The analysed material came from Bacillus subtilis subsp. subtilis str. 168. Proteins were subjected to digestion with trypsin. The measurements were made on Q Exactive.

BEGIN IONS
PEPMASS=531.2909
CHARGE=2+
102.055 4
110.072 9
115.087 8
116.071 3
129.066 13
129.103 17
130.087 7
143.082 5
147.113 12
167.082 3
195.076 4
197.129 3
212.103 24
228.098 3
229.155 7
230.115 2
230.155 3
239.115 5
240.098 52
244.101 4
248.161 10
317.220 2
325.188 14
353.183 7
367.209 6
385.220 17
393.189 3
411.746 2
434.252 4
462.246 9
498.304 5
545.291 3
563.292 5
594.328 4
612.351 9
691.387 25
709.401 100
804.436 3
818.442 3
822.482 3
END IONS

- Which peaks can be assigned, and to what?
  - imm H, 110.072
- y1-H2O+, 129.103
- y1-NH3+, 130.087
- y1+, 147.113
- a2+, 212.103
- internal-HT, 239.115
- b2+, 240.098
- y2+, 248.161
- a3+, 325.188
- b3+, 353.183
- y3-H2O+, 367.209
- y3+, 385.220
- y7++, 411.746
- internal-PNIH, 462.246
- y4+, 498.304
- internal-PNIHT, 563.292
- y5+, 612.351
- y6-H2O+, 691.387
- y6+, 709.401
- y7+, 822.482

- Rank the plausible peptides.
  (pyro)-QQLPNIHTK [99%]

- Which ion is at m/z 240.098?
  m/z 240.098, ion b2+, the first 2 residues (QQ), charge 1+.

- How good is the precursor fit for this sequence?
  The calculated value is m/z 531.2905, and the resulting error is +0.7 ppm.

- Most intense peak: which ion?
  That peak, m/z 709.401, is y6+: the last 6 residues (PNIHTK), charge 1+.

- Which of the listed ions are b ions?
  b2 and b3.